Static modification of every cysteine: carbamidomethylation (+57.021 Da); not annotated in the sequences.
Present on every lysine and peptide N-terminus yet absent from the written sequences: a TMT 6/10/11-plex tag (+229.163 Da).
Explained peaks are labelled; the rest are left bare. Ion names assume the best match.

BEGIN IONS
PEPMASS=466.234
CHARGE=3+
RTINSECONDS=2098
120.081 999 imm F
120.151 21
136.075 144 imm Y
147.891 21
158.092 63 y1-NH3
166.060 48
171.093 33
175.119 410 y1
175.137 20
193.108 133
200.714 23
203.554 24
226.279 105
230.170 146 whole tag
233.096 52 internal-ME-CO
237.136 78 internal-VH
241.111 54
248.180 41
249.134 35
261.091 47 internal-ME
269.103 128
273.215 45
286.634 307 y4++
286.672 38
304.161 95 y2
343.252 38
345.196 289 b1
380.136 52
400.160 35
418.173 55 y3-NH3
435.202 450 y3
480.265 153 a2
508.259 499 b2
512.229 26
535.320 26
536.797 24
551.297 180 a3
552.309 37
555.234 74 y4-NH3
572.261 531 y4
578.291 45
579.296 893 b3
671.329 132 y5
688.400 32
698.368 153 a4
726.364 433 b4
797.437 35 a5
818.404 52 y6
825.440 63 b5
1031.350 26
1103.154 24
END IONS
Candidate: DYAFVHMER
How sure: 0.99
Alternative assignments: none
Modifications: only the fixed ones
Chemical formula: C60[13C]4H94N15[15N]O17S
Calculated monoisotopic mass: 1395.6808 Da
Explained intensity: 85%
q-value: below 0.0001
Order not shown by the fragments: none

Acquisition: organism=Homo sapiens. Digestion was done with trypsin. The peptide ions were fragmented by HCD; the mass spectrometer was Orbitrap Fusion.